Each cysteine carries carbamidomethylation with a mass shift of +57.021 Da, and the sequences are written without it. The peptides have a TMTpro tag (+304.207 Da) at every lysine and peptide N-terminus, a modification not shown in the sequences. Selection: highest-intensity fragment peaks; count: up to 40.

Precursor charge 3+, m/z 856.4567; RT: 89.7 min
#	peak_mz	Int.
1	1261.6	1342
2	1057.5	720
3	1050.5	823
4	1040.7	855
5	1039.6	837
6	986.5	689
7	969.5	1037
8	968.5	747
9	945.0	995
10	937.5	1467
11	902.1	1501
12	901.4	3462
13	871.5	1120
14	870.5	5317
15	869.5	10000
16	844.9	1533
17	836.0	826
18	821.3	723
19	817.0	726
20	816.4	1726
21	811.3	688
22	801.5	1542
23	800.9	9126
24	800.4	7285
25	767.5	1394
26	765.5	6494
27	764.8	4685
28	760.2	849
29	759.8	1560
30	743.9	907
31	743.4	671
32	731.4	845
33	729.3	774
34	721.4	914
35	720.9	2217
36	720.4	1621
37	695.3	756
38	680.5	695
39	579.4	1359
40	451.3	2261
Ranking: {"EYTLTDDDSLAAVPGTGLGVLR": "60%"}
Peak assignments:
869.5  y_9
1039.6  y_11
986.5  y_20++
811.3  b_4
729.3  b_10++
764.8  b_11++
800.9  b_12++
579.4  b_2-H2O
680.5  b_3-H2O
870.5  y_9 13C

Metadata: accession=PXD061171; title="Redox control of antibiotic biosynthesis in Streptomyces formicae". Sample source (organism): Streptomyces formicae. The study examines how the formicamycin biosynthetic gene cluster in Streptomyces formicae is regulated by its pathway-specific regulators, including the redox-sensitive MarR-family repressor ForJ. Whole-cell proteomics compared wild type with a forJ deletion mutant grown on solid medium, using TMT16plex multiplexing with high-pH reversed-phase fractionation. Sample conditions: material: whole-cell biomass; medium: SFM agar; time: 5 days growth. Proteolytic enzyme: trypsin. The instrument was Orbitrap Eclipse, and the fragmentation method was CID. Expect fragment mass errors of up to 0.5 m/z.